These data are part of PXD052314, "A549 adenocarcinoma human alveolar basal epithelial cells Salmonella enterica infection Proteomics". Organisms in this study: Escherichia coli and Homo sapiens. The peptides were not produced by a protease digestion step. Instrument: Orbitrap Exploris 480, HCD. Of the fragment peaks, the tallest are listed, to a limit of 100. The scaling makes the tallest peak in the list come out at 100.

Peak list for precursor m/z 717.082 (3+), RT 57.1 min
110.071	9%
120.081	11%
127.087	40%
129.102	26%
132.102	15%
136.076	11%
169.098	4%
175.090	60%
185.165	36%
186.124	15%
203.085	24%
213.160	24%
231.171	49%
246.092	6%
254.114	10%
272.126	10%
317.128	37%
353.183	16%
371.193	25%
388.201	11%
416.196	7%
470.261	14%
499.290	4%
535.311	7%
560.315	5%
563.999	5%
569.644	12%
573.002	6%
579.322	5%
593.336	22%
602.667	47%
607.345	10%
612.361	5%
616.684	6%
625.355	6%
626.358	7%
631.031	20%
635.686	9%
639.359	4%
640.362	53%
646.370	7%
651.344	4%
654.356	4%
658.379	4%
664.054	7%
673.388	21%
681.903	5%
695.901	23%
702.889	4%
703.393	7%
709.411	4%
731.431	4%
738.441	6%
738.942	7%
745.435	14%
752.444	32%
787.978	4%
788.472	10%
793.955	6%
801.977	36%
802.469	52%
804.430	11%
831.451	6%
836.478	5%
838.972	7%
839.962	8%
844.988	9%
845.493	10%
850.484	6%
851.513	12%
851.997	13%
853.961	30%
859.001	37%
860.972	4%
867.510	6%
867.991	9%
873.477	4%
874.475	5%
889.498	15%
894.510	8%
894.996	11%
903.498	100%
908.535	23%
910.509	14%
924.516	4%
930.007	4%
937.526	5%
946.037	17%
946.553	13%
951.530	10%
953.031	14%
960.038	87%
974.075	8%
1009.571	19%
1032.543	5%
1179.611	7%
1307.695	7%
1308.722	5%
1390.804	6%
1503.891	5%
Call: AMNVGKARGFFKKGDVVIVL - 99%
Intensity explained: 37%; Cleavages seen: 11 of 19; Order not fixed by the main ion series: A1-M2, G5-F10, K13-D15
Peak annotations:
* 132.102 = y1
* 231.171 = y2
* 974.075 = y18(2+)
* 203.085 = b2
* 317.128 = b3
* 416.196 = b4
* 1032.543 = b10
* 1179.611 = b11
* 1307.695 = b12
* 654.356 = b12(2+)
* 804.430 = b15(2+)
* 853.961 = b16(2+)
* 903.498 = b17(2+)
* 960.038 = b18(2+)
* 1009.571 = b19(2+)
* 213.160 = y2-18
* 951.530 = b18-17(2+)
* 175.090 = a2
* 388.201 = a4
* 272.126 = int. GDV
* 371.193 = int. GDVV
* 120.081 = immonium F